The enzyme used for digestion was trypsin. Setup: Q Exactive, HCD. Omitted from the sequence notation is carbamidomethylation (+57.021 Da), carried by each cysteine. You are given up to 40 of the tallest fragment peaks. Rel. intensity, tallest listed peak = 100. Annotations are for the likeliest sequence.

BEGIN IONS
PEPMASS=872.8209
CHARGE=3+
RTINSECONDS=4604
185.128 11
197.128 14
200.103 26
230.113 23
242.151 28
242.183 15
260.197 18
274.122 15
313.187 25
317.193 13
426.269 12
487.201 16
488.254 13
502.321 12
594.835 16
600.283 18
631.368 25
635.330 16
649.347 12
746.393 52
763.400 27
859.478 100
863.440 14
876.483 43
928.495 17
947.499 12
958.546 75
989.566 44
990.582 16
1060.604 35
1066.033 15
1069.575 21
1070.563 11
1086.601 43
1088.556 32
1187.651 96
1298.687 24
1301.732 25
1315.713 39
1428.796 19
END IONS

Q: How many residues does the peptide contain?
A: The peptide has 22 residues.

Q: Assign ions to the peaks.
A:
| m/z | ion |
|---|---|
| 260.197 | y2 +IK |
| 502.321 | y4 +EL |
| 631.368 | y5 +E |
| 746.393 | y6 +D |
| 859.478 | y7 +L |
| 958.546 | y8 +V |
| 1086.601 | y9 +Q |
| 1187.651 | y10 +T |
| 1315.713 | y11 +Q |
| 1428.796 | y12 +L |
| 763.400 | b6 |
| 876.483 | b7 +L |
| 989.566 | b8 +L |
| 1060.604 | b9 +A |
| 594.835 | b10++ +Q |
| 1069.575 | y9-NH3 |
| 1298.687 | y11-NH3 |
| 649.347 | y11-H2O++ |
| 185.128 | internal LA |
| 200.103 | internal AQ |
| 230.113 | internal QT |
| 242.151 | internal QL |
| 313.187 | internal LAQ |
| 426.269 | internal QLLA |
| 487.201 | internal LDEE |

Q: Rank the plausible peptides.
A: LKETYQLLAQLQTQVLDEELIK (secure, 99%)

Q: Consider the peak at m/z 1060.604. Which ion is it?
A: m/z 1060.604: b9, the first 9 residues (LKETYQLLA), charge 1+.

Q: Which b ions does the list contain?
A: b6, b7, b8, b9 and b10.

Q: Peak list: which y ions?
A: y2, y4, y5, y6, y7, y8, y9, y10, y11 and y12.